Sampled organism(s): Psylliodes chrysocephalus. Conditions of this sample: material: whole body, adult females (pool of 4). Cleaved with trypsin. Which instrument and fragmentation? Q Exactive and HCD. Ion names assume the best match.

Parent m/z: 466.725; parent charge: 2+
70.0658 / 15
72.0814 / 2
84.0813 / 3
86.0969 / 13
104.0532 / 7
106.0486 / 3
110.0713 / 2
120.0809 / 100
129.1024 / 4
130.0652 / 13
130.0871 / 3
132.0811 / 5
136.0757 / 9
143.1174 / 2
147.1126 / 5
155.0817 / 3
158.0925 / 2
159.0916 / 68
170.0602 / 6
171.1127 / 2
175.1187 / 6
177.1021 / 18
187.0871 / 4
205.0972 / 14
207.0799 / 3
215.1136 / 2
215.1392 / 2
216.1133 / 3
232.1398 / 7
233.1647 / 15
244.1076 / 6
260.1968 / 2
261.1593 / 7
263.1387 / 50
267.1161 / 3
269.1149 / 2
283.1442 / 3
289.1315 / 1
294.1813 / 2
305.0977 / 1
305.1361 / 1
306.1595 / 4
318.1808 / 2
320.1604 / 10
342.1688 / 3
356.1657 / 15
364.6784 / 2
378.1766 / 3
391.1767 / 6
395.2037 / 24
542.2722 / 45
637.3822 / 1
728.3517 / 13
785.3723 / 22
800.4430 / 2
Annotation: {"120.0809": "F immonium", "159.0916": "W immonium", "542.2722": "y4", "395.2037": "y3", "785.3723": "y6", "177.1021": "a2", "356.1657": "y5-NH3++", "205.0972": "b2", "728.3517": "y5", "136.0757": "Y immonium", "232.1398": "y2", "175.1187": "y1", "244.1076": "int GW", "391.1767": "b3", "187.0871": "b2-H2O", "216.1133": "int GW-CO", "378.1766": "y3-NH3", "215.1136": "y2-NH3", "158.0925": "y1-NH3", "364.6784": "y5++"}
Putative peptide: FGWFYGR (very high, 99%)
Chemical formula: C48H57N11O9
Intensity explained: 65%
Protein match: Uncharacterized protein (PSYICH_LOCUS12435, A0A9P0D9Q1)
Organism: Psylliodes chrysocephalus
Precursor neutral mass: 931.435 Da
Order not fixed by the main ion series: none